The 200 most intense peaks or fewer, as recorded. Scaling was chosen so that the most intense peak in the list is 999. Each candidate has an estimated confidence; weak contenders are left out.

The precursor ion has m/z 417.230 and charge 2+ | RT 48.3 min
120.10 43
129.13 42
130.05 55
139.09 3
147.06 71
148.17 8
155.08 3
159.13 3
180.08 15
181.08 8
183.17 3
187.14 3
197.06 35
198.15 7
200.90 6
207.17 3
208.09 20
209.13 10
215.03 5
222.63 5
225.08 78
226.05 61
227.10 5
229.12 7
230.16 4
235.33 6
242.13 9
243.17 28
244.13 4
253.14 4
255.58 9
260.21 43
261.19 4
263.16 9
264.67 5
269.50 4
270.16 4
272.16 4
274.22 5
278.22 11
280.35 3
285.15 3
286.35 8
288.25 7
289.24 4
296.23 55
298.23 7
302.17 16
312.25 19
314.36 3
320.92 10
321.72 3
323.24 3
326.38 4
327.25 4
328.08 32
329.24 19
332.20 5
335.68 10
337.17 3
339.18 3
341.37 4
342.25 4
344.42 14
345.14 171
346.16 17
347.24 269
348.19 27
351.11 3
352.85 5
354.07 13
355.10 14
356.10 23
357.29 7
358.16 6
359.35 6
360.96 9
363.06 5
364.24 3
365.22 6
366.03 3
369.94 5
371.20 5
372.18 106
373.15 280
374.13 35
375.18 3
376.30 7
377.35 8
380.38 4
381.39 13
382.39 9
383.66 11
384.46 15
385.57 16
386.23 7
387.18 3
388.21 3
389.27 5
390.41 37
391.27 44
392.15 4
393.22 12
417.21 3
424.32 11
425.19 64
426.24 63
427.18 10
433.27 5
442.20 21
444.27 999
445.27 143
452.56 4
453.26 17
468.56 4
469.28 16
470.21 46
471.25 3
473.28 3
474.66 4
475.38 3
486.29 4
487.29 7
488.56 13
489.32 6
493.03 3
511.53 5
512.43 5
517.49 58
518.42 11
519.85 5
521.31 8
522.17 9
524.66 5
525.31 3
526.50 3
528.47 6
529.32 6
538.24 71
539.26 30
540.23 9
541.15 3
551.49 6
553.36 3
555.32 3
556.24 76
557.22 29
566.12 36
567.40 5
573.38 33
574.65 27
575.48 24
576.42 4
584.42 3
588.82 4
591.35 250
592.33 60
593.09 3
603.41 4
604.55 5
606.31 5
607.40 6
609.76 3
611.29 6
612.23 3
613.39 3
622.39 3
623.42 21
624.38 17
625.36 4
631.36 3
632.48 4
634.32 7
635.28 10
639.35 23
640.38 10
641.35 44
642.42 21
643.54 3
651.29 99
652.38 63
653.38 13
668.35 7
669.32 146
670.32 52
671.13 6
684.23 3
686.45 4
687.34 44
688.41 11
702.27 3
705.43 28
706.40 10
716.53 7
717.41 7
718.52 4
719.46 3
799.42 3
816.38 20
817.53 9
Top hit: QNFPSLK, very high
Mods: none | Elemental formula: C38H60N10O11 | Bond coverage: 6 of 6 | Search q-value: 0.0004 | Protein: P146 adhesin like-protein, p97 paralog (p146, Q5ZZM3) | Species: Mesomycoplasma hyopneumoniae | Stretches of unproven order: none
Interpreted peaks:
mz,ion
147.06,y1
260.21,y2
347.24,y3
444.27,y4
591.35,y5
705.43,y6
129.13,y1-H2O
130.05,y1-NH3
573.38,y5-H2O
225.08,b2-H2O
372.18,b3-H2O
373.15,b3-NH3
470.21,b4-NH3
556.24,b5-H2O
669.32,b6-H2O
120.10,imm. F
374.13,b3-NH3 isotope
445.27,y4 isotope
471.25,b4-NH3 isotope
592.33,y5 isotope
706.40,y6 isotope

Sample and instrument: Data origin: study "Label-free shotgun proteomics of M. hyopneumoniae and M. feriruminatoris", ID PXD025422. Species listed for the study: Mesomycoplasma hyopneumoniae 232 and Mycoplasma feriruminatoris. Recorded for this sample: strain: 232; material: cells; medium: Hayflick medium without glucose with 0.5% sodium pyruvate; time: 48 h growth. Enzyme: trypsin. Instrument and fragmentation method: LTQ Orbitrap Velos, CID. The fragment scans are low resolution (about ±0.5 m/z).